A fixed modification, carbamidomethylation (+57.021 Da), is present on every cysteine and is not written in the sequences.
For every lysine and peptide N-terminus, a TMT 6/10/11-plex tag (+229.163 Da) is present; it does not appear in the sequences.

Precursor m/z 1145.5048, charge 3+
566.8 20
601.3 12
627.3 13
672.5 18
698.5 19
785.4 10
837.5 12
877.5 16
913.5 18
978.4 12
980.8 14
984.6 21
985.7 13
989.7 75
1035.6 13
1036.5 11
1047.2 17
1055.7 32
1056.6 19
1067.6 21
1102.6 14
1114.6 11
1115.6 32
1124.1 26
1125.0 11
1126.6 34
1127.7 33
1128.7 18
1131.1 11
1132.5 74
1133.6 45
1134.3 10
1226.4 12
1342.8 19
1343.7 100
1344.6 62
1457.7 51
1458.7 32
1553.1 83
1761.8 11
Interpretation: TPGAAASGAAAASEDGSCGCLPNPGTFEECHR
Posterior probability: 0.99
Molecular formula: C136[13C]4H217N42[15N]O52S3; Share of listed intensity explained: 83%; Cleavages seen: 16 of 31; Source protein: Mitochondrial import receptor subunit TOM40 homolog (Tomm40, Q9QYA2); Protein positions: 57-88; Observed mass: 3433.493 Da; Residues the ladder does not order: T1-A5, G8-A9, S13-E14, G16-C18, G19-L21, P22-N23, F27-E28, E29-R32
Assignments: 601.3 [y4], 877.5 [y6], 978.4 [y7], 1035.6 [y8], 1132.5 [y9], 566.8 [y9^2+], 1343.7 [y11], 672.5 [y11^2+], 837.5 [y14^2+], 989.7 [y17^2+], 1047.2 [y18^2+], 1226.4 [y22^2+], 627.3 [b5], 698.5 [b6], 785.4 [b7], 913.5 [b9], 984.6 [b10], 1055.7 [b11], 1126.6 [b12], 1342.8 [b14], 1457.7 [b15], 1761.8 [b18], 1114.6 [y9-H2O], 1102.6 [y19-H2O^2+], 1553.1 [y31^2+ or b30-H2O^2+], 985.7 [b10 isotope], 1056.6 [b11 isotope], 1133.6 [y9 isotope], 1344.6 [y11 isotope], 1458.7 [b15 isotope]

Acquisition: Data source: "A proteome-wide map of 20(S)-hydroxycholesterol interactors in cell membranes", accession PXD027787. The sample under study is from Mus musculus. Sample conditions: strain: NIH3T3; material: cell lysate; extract: biotinylated 20(S)-hydroxycholesterol probe pulldown; method: TMT6plex labelling, real-time search. The digesting enzyme was trypsin. Fragmentation technique: CID. MS2 resolution: low (0.5 m/z tolerance).